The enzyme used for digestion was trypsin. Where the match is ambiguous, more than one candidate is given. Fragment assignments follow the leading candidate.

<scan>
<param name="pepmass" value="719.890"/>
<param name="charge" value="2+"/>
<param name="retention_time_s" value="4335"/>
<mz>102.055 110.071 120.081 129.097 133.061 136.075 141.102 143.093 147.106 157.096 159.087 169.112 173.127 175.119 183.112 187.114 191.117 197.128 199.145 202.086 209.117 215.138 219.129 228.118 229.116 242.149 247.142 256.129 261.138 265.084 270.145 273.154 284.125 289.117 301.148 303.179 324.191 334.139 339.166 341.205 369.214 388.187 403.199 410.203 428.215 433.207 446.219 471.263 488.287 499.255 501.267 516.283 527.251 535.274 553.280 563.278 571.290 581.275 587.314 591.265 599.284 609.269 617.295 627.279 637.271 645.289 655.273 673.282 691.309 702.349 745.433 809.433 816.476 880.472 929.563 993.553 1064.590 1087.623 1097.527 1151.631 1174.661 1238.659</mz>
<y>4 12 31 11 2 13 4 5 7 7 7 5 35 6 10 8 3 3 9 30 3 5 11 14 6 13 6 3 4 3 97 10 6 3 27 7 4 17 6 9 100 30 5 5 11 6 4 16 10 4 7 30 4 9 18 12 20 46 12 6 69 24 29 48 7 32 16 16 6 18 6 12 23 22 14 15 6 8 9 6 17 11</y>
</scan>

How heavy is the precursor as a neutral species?
Take the m/z, subtract 1.00728, multiply what remains by 2, and you get 1437.765 Da.

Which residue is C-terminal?
The residue is arginine (R).

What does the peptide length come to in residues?
Residue count: 14.

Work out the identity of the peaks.
mz,ion
175.119,y1 +R
303.179,y3 +GA
809.433,y7
880.472,y8 +A
993.553,y9 +L
1064.590,y10 +A
1151.631,y11 +S
1238.659,y12 +S
446.219,b5
745.433,y7-CH4SO
816.476,y8-CH4SO
1087.623,y11-CH4SO
1174.661,y12-CH4SO
183.112,b2-H2O
270.145,b3-H2O
428.215,b5-H2O
173.127,a2
242.149,int(LGA)
403.199,int(ALAM[Oxidation])
120.081,F immonium

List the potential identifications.
SISSALAM[Oxidation]VFLGAR
Estimated probability: 99%

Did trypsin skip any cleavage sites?
None.